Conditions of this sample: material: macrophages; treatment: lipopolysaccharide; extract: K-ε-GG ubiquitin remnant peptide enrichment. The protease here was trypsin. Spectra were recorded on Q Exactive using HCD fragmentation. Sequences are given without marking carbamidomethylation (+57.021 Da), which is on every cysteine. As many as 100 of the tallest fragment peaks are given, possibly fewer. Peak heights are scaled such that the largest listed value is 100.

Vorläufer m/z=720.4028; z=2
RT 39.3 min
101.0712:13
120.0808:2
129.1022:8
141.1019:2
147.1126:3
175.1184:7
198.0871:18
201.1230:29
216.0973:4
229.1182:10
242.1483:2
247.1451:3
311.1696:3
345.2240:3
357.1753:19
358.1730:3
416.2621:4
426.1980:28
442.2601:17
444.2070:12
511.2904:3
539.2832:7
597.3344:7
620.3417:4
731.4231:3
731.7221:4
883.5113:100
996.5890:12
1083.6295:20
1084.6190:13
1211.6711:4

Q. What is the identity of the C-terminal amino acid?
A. Arginine, R.

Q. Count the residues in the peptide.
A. 12 residues.

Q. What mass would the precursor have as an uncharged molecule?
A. 1438.791 Da, obtained as 2 × (m/z − 1.00728).

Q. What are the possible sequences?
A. DIQSLPQK[+114.0429]AAVR - 99%

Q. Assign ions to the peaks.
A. 101.0712 immonium Q | 175.1184 y1 | 198.0871 QS-H2O internal | 201.1230 a2 | 216.0973 QS internal | 229.1182 b2 | 242.1483 IQ internal | 345.2240 y3 | 357.1753 b3 | 416.2621 y4 | 426.1980 b4-H2O | 442.2601 y7^2 | 444.2070 b4 | 539.2832 b5-H2O | 597.3344 y10-H2O^2 | 883.5113 y7 | 996.5890 y8 | 1083.6295 y9 | 1211.6711 y10

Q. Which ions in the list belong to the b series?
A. b2, b3 and b4.

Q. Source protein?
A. EH domain-containing protein 4 (Ehd4, Q9EQP2), residues 284 to 295.

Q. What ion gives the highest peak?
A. For m/z 883.5113, the assignment is y7: the last 7 residues (PQKAAVR), charge 1+.